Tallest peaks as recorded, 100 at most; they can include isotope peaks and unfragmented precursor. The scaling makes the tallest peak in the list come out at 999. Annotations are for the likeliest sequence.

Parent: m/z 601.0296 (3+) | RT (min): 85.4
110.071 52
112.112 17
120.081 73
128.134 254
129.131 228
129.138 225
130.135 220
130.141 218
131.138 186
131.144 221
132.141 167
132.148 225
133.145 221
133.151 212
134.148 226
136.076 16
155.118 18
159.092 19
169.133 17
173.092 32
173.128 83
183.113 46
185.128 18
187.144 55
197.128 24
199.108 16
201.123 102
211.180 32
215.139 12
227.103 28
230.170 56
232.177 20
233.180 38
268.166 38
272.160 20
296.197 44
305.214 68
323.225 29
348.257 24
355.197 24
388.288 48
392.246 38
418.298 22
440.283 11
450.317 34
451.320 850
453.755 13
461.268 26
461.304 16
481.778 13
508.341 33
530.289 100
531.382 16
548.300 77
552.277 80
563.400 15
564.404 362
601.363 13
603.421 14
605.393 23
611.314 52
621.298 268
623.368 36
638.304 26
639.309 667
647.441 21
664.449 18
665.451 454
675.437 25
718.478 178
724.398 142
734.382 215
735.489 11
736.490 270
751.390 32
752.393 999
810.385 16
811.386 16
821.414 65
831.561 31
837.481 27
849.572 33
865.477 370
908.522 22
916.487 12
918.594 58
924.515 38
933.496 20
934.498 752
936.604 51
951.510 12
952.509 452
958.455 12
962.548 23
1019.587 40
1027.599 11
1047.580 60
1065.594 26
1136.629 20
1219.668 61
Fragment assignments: tag reporter = 128.134, tag reporter = 129.131, tag reporter = 129.138, tag reporter = 130.135, tag reporter = 130.141, tag reporter = 131.138, tag reporter = 131.144, tag reporter = 132.141, tag reporter = 132.148, tag reporter = 133.145, tag reporter = 133.151, tag reporter = 134.148, int. AT = 173.092, int. SL-CO = 173.128, int. SL-H2O = 183.113, int. LA = 185.128, int. TI-CO = 187.144, int. TI-H2O = 197.128, int. SL = 201.123, int. TI = 215.139, int. SLA = 272.160, intact tag = 305.214, b1 = 392.246, y1 = 451.320, b2 = 552.277, y2 = 564.404, a3 = 611.314, b3-H2O = 621.298, b3 = 639.309, y3-H2O = 647.441, y3 = 665.451, y4-H2O = 718.478, a4 = 724.398, b4-H2O = 734.382, y4 = 736.490, b4 = 752.393, y5-H2O = 831.561, a5 = 837.481, y5 = 849.572, b5 = 865.477, y6-H2O = 918.594, a6 = 924.515, b6-H2O = 934.498, y6 = 936.604, b6 = 952.509, b7-H2O = 1047.580, b7 = 1065.594, b8 = 1136.629, b9-H2O = 1219.668
First choice: [TMTpro]-SC[Carbamidomethyl]SLLSLATIK[TMTpro] - 99%
Formula: C67[13C]14H143N15[15N]4O23S; Calculated monoisotopic mass: 1800.0676 Da; Bonds covered: 10 of 10; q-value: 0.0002; From protein: E3 ubiquitin-protein ligase LRSAM1 (Lrsam1, A0A8I6AEY5); Organism: Rattus norvegicus

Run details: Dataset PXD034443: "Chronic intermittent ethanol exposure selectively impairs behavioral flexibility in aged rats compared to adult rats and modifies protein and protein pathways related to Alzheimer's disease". Sample organism: Rattus norvegicus. Conditions of this sample: material: hippocampus; time: aged (70 weeks old at start); tmt mix: ethanol gavage and water gavage rats; fraction: 21. Proteins were cut into peptides with trypsin. What were the spectra measured on? Q Exactive HF.